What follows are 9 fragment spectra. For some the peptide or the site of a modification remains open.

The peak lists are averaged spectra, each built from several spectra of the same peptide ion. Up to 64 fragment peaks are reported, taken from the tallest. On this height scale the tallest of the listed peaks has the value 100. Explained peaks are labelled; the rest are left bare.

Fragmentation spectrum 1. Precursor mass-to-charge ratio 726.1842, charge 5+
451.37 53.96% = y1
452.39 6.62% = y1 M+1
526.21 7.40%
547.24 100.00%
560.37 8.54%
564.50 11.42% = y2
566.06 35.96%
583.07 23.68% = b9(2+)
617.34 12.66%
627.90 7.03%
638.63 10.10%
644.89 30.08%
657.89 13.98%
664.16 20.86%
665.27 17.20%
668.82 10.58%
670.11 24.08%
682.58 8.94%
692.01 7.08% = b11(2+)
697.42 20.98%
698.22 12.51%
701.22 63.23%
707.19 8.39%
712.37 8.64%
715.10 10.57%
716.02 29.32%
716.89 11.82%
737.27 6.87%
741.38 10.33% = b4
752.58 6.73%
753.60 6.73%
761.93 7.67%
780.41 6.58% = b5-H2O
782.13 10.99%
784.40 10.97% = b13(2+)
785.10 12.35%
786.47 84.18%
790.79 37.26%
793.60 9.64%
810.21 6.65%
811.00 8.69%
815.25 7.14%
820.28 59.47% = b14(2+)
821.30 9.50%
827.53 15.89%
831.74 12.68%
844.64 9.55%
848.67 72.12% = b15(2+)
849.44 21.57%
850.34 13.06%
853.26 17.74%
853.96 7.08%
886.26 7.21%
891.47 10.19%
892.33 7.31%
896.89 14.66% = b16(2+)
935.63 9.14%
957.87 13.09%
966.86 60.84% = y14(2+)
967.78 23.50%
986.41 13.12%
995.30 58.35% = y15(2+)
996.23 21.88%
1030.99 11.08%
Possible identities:
  (+304.21)-LSHVGPGVLSMANAGPNTN(+0.98)GSQFFIC(+57.02)TIK(+304.21) (confidence 0.70)
  (+304.21)-LSHVGPGVLSMANAGPNTNGSQ(+0.98)FFIC(+57.02)TIK(+304.21) (confidence 0.15)
  (+304.21)-LSHVGPGVLSMANAGPN(+0.98)TNGSQFFIC(+57.02)TIK(+304.21) (confidence 0.10)
Source protein: Photosynthetic NDH subunit of lumenal location 5, chloroplastic (PNSL5, Q9ASS6)
Residues: 179-207

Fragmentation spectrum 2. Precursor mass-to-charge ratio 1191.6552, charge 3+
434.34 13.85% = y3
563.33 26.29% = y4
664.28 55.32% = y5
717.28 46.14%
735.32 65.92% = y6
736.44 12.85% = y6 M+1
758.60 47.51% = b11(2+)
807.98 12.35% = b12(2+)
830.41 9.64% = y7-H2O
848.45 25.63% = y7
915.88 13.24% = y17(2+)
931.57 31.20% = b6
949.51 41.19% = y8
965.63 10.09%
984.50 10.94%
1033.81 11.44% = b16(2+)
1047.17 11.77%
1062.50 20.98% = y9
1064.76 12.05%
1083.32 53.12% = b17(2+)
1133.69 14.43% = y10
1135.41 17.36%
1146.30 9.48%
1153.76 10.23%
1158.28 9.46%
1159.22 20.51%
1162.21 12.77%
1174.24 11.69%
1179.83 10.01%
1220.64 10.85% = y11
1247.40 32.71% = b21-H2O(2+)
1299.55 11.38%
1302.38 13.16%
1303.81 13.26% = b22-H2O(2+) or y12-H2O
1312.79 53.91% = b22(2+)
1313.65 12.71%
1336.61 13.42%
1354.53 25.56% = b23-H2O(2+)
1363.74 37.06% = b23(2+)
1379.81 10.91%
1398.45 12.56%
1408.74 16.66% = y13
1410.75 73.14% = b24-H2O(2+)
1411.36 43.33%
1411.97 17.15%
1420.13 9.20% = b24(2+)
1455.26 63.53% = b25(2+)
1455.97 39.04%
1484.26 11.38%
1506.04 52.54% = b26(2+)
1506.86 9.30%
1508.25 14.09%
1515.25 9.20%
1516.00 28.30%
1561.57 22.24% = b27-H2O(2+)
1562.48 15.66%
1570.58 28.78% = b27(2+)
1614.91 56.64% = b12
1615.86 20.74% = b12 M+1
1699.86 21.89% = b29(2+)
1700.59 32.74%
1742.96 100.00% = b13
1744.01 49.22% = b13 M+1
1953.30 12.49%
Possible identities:
  (+304.21)-GQITNILEENVVQPLLVSTSAITLATEC(+57.02)VR (confidence 0.99)
Mods: an iTRAQ 8-plex tag on the N-terminus and carbamidomethylation on C28
Source protein: T-complex protein 1 subunit delta (CCT4, Q9LV21)
Residues: 495-524

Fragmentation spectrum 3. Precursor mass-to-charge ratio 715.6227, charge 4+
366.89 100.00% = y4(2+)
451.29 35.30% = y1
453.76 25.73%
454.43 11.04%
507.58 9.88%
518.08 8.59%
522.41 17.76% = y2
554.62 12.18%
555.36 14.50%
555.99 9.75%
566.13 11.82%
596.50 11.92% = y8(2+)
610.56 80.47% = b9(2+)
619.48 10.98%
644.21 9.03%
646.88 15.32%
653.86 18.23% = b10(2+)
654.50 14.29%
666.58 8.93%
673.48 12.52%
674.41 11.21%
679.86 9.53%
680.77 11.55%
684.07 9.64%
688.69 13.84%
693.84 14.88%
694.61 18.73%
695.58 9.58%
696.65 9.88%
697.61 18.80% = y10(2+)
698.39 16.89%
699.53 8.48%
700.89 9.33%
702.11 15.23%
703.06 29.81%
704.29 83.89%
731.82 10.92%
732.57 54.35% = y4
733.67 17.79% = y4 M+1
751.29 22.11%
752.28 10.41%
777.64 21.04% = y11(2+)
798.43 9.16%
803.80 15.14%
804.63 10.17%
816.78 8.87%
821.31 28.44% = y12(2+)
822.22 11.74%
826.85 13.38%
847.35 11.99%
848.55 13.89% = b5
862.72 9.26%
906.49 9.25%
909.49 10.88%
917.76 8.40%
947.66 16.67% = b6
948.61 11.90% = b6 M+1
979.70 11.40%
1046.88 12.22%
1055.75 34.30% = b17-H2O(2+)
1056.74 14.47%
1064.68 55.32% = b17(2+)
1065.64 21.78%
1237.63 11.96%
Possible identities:
  (+304.21)-SDLDIVSNASC(+57.02)TTN(+0.98)C(+57.02)LAPLAK(+304.21) (confidence 0.98)
Mods: an iTRAQ 8-plex tag on the N-terminus, carbamidomethylation on C11, deamidation on N14, carbamidomethylation on C15 and an iTRAQ 8-plex tag on K21

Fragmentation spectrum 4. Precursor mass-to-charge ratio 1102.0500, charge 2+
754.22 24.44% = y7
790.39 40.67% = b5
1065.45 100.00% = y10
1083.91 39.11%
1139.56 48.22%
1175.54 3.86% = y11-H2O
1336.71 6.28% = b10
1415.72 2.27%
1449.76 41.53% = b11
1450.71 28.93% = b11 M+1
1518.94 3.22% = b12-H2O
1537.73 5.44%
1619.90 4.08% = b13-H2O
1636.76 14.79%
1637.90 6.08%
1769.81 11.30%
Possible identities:
  (+304.21)-MPSAVGYQPTLSTEM(+15.99)GTL (confidence 0.90)
Mods: an iTRAQ 8-plex tag on the N-terminus and oxidation on M15
Source protein: ATP synthase subunit beta, chloroplastic (atpB, P19366)
Residues: 292-309

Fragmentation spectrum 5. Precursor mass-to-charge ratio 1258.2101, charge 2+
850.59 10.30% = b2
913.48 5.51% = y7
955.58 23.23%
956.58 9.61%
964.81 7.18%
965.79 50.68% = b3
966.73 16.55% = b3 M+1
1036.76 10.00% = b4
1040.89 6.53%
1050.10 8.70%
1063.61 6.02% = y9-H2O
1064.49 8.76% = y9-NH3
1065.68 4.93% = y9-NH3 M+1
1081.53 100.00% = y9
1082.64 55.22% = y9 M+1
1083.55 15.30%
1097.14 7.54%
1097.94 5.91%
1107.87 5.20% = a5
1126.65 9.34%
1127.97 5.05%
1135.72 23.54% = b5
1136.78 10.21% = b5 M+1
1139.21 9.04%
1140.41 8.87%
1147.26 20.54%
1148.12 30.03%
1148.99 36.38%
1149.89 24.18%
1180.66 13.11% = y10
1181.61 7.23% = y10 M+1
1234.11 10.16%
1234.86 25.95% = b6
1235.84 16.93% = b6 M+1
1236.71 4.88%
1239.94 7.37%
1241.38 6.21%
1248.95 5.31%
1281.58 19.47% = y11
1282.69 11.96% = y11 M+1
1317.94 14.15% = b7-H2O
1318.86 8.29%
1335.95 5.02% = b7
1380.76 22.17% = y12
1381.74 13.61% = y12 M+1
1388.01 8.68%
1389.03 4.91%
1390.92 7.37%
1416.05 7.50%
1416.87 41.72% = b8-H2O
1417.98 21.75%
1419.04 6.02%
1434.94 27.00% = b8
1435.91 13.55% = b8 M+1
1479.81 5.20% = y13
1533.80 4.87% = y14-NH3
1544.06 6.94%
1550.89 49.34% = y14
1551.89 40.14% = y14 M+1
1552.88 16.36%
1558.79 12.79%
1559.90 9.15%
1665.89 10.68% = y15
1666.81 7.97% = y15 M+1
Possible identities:
  (+304.21)-IK(+304.21)DAVVTVPAYFNDAQR (confidence 0.99)
Mods: an iTRAQ 8-plex tag on the N-terminus and an iTRAQ 8-plex tag on K2

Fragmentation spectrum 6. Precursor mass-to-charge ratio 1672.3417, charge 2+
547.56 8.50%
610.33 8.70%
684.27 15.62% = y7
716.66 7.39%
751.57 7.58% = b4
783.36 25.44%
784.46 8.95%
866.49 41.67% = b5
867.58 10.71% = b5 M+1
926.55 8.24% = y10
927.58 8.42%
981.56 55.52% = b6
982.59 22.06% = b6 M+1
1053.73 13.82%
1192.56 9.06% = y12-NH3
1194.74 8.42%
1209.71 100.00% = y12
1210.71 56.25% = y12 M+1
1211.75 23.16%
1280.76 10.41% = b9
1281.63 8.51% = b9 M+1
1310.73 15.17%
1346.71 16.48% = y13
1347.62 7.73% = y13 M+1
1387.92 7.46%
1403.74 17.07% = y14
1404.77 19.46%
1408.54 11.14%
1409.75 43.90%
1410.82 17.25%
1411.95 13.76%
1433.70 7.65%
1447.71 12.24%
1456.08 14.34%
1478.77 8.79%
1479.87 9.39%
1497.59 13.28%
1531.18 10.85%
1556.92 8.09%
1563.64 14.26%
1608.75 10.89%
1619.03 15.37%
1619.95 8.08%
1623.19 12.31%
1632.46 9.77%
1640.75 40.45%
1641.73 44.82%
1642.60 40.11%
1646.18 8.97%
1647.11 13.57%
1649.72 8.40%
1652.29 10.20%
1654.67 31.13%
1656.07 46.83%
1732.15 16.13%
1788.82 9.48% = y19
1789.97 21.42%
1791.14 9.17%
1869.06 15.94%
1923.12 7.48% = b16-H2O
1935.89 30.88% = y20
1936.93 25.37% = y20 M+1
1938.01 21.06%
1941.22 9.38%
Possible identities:
  (+304.21)-EIFGDDSVLQFGGGTLGHPWGNAPGAVANR (confidence 0.90)
Mods: an iTRAQ 8-plex tag on the N-terminus
Source protein: Ribulose bisphosphate carboxylase large chain (rbcL, O03042)
Residues: 392-421

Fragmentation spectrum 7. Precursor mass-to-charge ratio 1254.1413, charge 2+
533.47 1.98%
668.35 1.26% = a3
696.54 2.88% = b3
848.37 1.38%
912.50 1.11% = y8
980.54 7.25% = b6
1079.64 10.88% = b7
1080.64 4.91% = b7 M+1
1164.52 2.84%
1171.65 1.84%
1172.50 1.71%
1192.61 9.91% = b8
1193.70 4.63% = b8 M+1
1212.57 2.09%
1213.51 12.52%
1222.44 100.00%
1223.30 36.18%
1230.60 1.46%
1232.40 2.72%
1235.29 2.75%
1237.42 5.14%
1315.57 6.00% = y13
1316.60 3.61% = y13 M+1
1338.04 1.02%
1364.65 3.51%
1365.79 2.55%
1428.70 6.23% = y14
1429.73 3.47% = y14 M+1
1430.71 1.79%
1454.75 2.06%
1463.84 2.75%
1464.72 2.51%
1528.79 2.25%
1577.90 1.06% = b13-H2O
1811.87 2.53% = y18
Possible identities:
  (+304.21)-DLYGNIVLSGGTTM(+15.99)FSGIADR (confidence 0.90)
Mods: an iTRAQ 8-plex tag on the N-terminus and oxidation on M14

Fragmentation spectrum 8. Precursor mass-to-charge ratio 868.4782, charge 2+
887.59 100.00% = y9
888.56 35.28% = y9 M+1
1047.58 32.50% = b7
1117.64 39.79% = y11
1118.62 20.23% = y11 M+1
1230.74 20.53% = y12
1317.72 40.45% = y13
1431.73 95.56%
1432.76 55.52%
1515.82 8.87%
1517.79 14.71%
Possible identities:
  (+304.21)-NSIDDVVLVGGSTR (confidence 0.90)
Mods: an iTRAQ 8-plex tag on the N-terminus
Source protein: Heat shock 70 kDa protein 3 (HSP70-3, O65719)
Residues: 335-348

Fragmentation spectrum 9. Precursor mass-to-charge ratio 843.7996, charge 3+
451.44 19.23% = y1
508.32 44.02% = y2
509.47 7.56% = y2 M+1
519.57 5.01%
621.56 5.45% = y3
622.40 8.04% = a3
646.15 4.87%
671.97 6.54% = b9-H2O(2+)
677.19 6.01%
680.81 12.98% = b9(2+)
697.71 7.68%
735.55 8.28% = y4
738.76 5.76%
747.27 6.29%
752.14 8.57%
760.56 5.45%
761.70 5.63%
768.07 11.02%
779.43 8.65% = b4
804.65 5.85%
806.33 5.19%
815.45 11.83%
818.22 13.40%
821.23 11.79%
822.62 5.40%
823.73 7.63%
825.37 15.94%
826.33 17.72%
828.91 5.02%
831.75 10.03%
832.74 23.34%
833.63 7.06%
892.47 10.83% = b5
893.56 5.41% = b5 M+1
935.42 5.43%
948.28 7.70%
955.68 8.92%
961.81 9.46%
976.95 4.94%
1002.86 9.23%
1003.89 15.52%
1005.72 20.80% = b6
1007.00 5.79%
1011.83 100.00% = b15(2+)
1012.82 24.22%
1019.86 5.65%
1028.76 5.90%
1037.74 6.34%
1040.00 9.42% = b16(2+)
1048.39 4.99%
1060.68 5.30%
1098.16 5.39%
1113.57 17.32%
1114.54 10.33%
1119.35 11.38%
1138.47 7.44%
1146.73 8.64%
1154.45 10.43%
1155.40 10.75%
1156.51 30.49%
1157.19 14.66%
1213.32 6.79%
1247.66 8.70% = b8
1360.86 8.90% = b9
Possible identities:
  (+304.21)-TLMELLNQLDGFDNLGK(+304.21) (confidence 0.99)
Mods: an iTRAQ 8-plex tag on the N-terminus and an iTRAQ 8-plex tag on K17
Source protein: 26S proteasome regulatory subunit 10B homolog A (RPT4A, Q9SEI3)
Residues: 262-278

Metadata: Sample organism: Arabidopsis thaliana. Note that fragmentation was by CID. Fragment tolerance: 0.5 m/z.